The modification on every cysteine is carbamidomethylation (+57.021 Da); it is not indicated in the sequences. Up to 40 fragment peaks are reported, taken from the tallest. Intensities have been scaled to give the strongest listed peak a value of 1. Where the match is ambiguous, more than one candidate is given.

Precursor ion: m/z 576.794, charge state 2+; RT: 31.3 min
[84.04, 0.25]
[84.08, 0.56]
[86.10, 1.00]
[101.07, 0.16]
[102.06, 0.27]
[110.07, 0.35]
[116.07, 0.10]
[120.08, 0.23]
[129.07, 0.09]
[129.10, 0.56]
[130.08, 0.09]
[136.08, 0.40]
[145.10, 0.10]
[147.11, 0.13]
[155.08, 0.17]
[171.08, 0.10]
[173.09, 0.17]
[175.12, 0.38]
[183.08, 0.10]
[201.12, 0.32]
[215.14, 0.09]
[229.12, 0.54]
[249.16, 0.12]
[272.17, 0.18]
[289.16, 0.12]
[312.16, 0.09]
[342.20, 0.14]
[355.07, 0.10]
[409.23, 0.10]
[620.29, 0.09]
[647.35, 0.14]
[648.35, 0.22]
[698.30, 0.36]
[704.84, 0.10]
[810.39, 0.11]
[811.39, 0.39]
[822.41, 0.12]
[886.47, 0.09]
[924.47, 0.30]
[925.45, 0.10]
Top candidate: VEILCEHPR
Estimated probability: 99%
Could also be: none
Molecular formula: C49H81N15O15S | Share of listed intensity explained: 51% | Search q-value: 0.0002 | Species: Homo sapiens
Labelled peaks:
[84.04, 0.25] Imm-E-H2O
[84.08, 0.56] ?
[86.10, 1.00] Imm-L/I
[101.07, 0.16] ?
[102.06, 0.27] Imm-E
[110.07, 0.35] Imm-H
[116.07, 0.10] ?
[120.08, 0.23] ?
[129.07, 0.09] ?
[129.10, 0.56] ?
[130.08, 0.09] ?
[136.08, 0.40] ?
[145.10, 0.10] ?
[147.11, 0.13] ?
[155.08, 0.17] ?
[171.08, 0.10] ?
[173.09, 0.17] ?
[175.12, 0.38] y1
[183.08, 0.10] ?
[201.12, 0.32] a2
[215.14, 0.09] ?
[229.12, 0.54] b2
[249.16, 0.12] ?
[272.17, 0.18] y2
[289.16, 0.12] ?
[312.16, 0.09] ?
[342.20, 0.14] b3
[355.07, 0.10] ?
[409.23, 0.10] y3
[620.29, 0.09] ?
[647.35, 0.14] ?
[648.35, 0.22] ?
[698.30, 0.36] y5
[704.84, 0.10] ?
[810.39, 0.11] ?
[811.39, 0.39] y6
[822.41, 0.12] ?
[886.47, 0.09] ?
[924.47, 0.30] y7
[925.45, 0.10] ?

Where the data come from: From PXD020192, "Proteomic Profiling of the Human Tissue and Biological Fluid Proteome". The sample was prepared from Homo sapiens. Sample details: material: frontal cortex; clinical group: normal. The peptides result from digestion with trypsin. Fragmentation by HCD; spectra measured on Q Exactive HF.